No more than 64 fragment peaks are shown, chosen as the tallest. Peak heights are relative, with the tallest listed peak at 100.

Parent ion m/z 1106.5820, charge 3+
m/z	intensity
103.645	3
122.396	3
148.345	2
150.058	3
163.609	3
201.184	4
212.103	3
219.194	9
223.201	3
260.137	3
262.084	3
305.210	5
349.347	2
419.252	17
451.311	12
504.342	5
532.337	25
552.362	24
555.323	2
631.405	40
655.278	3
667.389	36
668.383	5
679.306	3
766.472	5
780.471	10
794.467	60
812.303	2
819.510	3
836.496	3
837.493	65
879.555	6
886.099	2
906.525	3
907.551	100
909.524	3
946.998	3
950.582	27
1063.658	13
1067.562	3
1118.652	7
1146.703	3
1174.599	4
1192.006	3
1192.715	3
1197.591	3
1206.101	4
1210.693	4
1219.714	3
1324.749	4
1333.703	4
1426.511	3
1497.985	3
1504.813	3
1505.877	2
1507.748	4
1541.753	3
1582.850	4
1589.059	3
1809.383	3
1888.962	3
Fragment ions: b5 (907.551); y5 (837.493); b4 (794.467); b3 (631.405); y3 (667.389); y6 (950.582); b2 (532.337); y2 (552.362); b1 (419.252); y7 (1063.658); y1 (451.311); y4 (780.471); b7 (1118.652); a5 (879.555); a4 (766.472); a2 (504.342); whole tag (305.210); y23^2+ (1206.101); y13 (1582.850); y8 (1210.693); y9 (1324.749); b8 (1219.714); int(PN) (212.103); b12 (1504.813); b18-H2O (1888.962); int(NM[Oxidation]) (262.084); y23-NH3^2+ (1197.591); y8-CH4SO (1146.703)
Proposed peptides:
- [iTRAQ8plex]-NIVYLPNTGGGNGSSGGGSNM[Oxidation]LLGIDTK[iTRAQ8plex] (prob. 99%)
PTMs: an iTRAQ 8-plex tag on the N-terminus, oxidation on M21 and an iTRAQ 8-plex tag on K28
Formula: C127[13C]14H233N39[15N]2O48S
Explained intensity: 82%
Cleavages seen: 18 of 27
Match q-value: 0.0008
Protein match: Prohibitin (PTTT1_LOCUS23297, A0A8J9S9C4)
Location: 257-284
Species: Phaeodactylum tricornutum
Measured neutral mass: 3316.724 Da

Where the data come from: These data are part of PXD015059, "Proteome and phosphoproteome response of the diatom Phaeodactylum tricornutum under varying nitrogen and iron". Biological source: Phaeodactylum tricornutum. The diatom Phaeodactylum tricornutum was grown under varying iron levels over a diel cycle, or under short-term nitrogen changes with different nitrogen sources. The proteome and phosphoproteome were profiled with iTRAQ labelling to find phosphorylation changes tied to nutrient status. Conditions of this sample: material: cells. Enzyme: trypsin. The experiment used LTQ Orbitrap Velos as its mass spectrometer.